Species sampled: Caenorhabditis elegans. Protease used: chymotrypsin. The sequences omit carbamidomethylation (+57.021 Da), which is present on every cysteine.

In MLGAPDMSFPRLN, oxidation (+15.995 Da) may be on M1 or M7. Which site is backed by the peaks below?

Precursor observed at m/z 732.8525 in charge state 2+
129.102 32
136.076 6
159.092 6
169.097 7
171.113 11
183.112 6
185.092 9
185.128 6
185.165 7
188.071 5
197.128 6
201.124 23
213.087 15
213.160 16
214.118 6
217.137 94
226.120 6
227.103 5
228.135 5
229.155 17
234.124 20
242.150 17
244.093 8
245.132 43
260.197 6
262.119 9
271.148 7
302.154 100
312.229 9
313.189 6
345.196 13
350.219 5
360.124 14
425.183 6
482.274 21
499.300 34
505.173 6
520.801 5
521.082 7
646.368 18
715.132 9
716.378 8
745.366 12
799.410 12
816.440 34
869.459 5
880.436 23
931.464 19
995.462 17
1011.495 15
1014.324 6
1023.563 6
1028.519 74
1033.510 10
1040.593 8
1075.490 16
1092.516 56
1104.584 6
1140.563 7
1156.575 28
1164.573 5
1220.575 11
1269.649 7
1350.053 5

A modification at M7 accounts for b2 at 245.132, b3 at 302.154 and y9 at 1092.516, whereas one at M1 does not. The modification is on M7: MLGAPDM[+15.9949]SFPRLN.

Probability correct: 99%
Fragment assignments: y4 = 499.30, y5 = 646.37, y7 = 880.44, y8 = 995.46, y9 = 1092.52, y11 = 1220.58, b2 = 245.13, b3 = 302.15, y2-H2O = 228.14, y4-NH3 = 482.27, y6-NH3 = 716.38, y7-CH4SO = 816.44, y8-CH4SO = 931.46, y9-CH4SO = 1028.52, y9-NH3 = 1075.49, y11-CH4SO = 1156.58, a2 = 217.14, internal AP = 169.10, internal LG = 171.11, internal PD-CO = 185.09, internal PD = 213.09, internal GAP = 226.12, internal LGA = 242.15, internal PDM[+15.9949] = 360.12